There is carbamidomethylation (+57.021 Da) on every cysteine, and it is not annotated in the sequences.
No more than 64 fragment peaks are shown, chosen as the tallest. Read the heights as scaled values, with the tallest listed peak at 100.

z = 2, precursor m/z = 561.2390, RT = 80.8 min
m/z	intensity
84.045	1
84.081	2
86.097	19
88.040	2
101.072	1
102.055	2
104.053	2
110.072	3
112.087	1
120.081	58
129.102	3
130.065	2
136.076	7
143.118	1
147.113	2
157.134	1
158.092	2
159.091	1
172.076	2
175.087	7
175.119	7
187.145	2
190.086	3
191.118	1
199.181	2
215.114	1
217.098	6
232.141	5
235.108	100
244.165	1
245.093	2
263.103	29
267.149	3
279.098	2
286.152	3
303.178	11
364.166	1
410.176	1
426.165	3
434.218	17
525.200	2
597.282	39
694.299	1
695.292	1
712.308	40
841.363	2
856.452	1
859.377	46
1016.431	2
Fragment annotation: [(175.12, "y1"), (232.14, "y2"), (303.18, "y3"), (434.22, "y4"), (597.28, "y5"), (712.31, "y6"), (859.38, "y7"), (263.10, "b2"), (410.18, "b3"), (525.20, "b4"), (158.09, "y1-NH3"), (215.11, "y2-NH3"), (286.15, "y3-NH3"), (694.30, "y6-H2O"), (841.36, "y7-H2O"), (245.09, "b2-H2O"), (88.04, "a1"), (235.11, "a2"), (279.10, "internal DY"), (426.17, "internal FDY"), (104.05, "imm(M)"), (112.09, "imm(R-NH3)"), (120.08, "imm(F)"), (136.08, "imm(Y)")]
Rank 1: DFFDYMAGR
Confidence: very high, 99%
Modified residues: none; Precursor error: -1.2 ppm; Matched intensity: 84%; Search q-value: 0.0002; Precursor neutral mass: 1120.463 Da; Order not fixed by the main ion series: D1-F2

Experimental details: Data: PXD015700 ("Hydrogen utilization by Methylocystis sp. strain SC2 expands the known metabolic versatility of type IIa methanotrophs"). Sample from Methylocystis hydrogenophila. The sample: strain: SC2; material: cells. Digestion was done with trypsin. The mass spectrometer used for acquisition was Q Exactive.